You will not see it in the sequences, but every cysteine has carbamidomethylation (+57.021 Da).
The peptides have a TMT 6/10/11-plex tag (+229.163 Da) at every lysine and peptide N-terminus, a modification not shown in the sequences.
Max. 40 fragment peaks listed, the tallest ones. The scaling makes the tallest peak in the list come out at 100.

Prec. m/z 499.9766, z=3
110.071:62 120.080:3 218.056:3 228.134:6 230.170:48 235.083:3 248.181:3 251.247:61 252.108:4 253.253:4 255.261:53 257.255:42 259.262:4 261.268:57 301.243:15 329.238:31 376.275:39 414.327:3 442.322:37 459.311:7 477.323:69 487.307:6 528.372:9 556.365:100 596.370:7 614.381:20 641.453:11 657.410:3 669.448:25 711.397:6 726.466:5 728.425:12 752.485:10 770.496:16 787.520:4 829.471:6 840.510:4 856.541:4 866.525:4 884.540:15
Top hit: VINITNHTK
Confidence: secure
PTMs: only the fixed ones
Theoretical neutral mass: 1496.9081 Da
Backbone bonds with an ion: 8 of 8
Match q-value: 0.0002
From protein: MSP domain-containing protein (MGAL_10B081579, A0A8B6GKV7)
Protein's organism: Mytilus galloprovincialis
Order not fixed by the main ion series: none
What each peak is: b3 = 556.365, y2 = 477.323, imm. H = 110.071, whole tag = 230.170, y1 = 376.275, b2 = 442.322, b1 = 329.238, b4 = 669.448, y3 = 614.381, b5 = 770.496, a1 = 301.243, b6 = 884.540, y4 = 728.425, a4 = 641.453, b5-H2O = 752.485, a3 = 528.372, y2-H2O = 459.311, y3-H2O = 596.370, y5 = 829.471, internal IN = 228.134, y4-NH3 = 711.397, b6-H2O = 866.525, internal NH = 252.108, a6 = 856.541, a2 = 414.327

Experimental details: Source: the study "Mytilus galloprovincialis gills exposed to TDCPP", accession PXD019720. The biological material was derived from Mytilus galloprovincialis. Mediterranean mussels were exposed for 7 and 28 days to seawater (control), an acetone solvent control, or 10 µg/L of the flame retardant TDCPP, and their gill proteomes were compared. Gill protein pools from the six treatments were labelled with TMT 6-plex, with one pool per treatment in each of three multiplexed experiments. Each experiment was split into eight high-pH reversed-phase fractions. Experimental condition: run type: fraction series; material: gills; mixed conditions: control, solvent control (acetone) and TDCPP 10 µg/L at 7 and 28 days; extract: high pH reversed-phase peptide fraction; fraction: fraction 7. Protein digestion was performed with trypsin. Instrument used: LTQ Orbitrap Elite.